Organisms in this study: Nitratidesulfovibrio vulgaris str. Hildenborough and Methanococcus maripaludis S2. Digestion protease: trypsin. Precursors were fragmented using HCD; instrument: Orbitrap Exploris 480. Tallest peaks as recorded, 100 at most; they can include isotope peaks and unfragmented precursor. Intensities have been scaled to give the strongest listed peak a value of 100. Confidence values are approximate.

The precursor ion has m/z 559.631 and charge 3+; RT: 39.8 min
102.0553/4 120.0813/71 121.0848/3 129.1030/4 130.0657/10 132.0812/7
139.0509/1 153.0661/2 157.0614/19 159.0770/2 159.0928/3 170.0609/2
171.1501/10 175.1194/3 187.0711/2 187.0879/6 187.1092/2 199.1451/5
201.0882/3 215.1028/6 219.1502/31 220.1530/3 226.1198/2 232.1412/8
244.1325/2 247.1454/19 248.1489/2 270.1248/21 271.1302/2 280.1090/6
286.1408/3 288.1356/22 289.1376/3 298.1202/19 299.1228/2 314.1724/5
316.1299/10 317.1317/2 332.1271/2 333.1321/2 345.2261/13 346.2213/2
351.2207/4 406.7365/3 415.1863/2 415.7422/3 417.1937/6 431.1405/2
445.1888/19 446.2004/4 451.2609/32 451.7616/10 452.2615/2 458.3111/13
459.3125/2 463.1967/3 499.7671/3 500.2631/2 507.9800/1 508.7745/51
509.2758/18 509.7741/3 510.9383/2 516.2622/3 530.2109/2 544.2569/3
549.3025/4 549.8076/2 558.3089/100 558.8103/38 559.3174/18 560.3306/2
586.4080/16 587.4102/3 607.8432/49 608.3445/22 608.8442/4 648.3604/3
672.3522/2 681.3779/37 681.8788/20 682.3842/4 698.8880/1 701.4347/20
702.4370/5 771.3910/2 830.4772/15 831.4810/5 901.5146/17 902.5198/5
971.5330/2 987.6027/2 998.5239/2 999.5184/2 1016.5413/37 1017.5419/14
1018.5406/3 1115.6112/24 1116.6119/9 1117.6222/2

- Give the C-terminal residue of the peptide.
  R, arginine.

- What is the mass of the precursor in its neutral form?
  A neutral mass of 1675.871 Da follows from (m/z − 1.00728) × 3.

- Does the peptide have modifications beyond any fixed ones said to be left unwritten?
  Negative.

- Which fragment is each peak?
  y1 +R 175.1194
y2 +G 232.1412
y3 +L 345.2261
y4 +I 458.3111
y5 +K 586.4080
y6 +D 701.4347
y6^2 351.2207
y7 +E 830.4772
y7^2 415.7422
y8 +A 901.5146
y8^2 451.2609
y9 +D 1016.5413
y9^2 508.7745
y10 +V 1115.6112
y11^2 +V 607.8432
y12^2 +F 681.3779
b2 +EW 316.1299
b3 +F 463.1967
y7-18^2 406.7365
y9-18 998.5239
y9-18^2 499.7671
y10-18^2 549.3025
b2-18 298.1202
b3-18 445.1888
b4-18 544.2569
a1 102.0553
a2 288.1356
int DA-28 159.0770
int VV-28 171.1501
int DA 187.0711
int VD-28 187.1092
int VV 199.1451
int AE 201.0882
int VD 215.1028
int FV-28 219.1502
int DK 244.1325
int FV 247.1454
int VDA 286.1408
int VVD 314.1724
int VDAE 415.1863
int DAED 431.1405
immonium F 120.0813
immonium W 159.0928
immonium F M+1 121.0848
int FV-28 M+1 220.1530
int FV M+1 248.1489
a2 M+1 289.1376
b2-18 M+1 299.1228
b2 M+1 317.1317
y8^2 M+1 451.7616
y8^2 M+2 452.2615
y4 M+1 459.3125
y9^2 M+1 509.2758
y9^2 M+2 509.7741
y10-18^2 M+1 549.8076
y5 M+1 587.4102
y11^2 M+1 608.3445
y11^2 M+2 608.8442
y12^2 M+1 681.8788
y12^2 M+2 682.3842
y6 M+1 702.4370
y7 M+1 831.4810
y8 M+1 902.5198
y9-18 M+1 999.5184
y9 M+1 1017.5419
y9 M+2 1018.5406
y10 M+1 1116.6119
y10 M+2 1117.6222

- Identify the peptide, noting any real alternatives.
  1. EWFVVDAEDKILGR, confident, 99%

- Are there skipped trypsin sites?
  1 found, after K10.